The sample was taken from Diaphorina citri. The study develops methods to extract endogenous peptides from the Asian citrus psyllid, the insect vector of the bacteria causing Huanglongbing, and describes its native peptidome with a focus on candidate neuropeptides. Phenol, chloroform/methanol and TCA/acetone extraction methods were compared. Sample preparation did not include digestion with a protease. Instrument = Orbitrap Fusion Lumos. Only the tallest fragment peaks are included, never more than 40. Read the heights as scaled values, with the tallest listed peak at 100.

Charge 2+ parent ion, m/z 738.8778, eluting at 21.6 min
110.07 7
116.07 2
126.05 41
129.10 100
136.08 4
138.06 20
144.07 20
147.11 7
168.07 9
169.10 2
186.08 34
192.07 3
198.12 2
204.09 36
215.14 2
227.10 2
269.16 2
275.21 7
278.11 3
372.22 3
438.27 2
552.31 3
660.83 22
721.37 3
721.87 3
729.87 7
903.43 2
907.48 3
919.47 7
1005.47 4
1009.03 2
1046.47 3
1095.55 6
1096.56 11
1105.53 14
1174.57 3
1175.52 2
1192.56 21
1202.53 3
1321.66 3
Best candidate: GVKSGEGFYNYKK
Confidence: 0.99
Modified residues: none; Formula: C68H101N17O20; Calculated monoisotopic mass: 1475.7409 Da; Error: +0.1 ppm; Share of listed intensity explained: 48%; Bonds covered: 8 of 12; From protein: 3-hydroxyacyl-CoA dehydrogenase (LOC103515549, A0A1S4EJ38); Protein positions: 293-305; Protein's organism: Diaphorina citri; Residues the ladder does not order: G1-V2, G5-E6, G7-Y9
Interpreted peaks:
129.10 → a2
136.08 → imm. Y
147.11 → y1
275.21 → y2
278.11 → int YN
372.22 → b4
438.27 → y3
552.31 → y4
660.83 → y11^2
729.87 → precursor-18^2
919.47 → y7
1105.53 → y9
1174.57 → y10-18
1175.52 → y10-17
1192.56 → y10
1202.53 → b11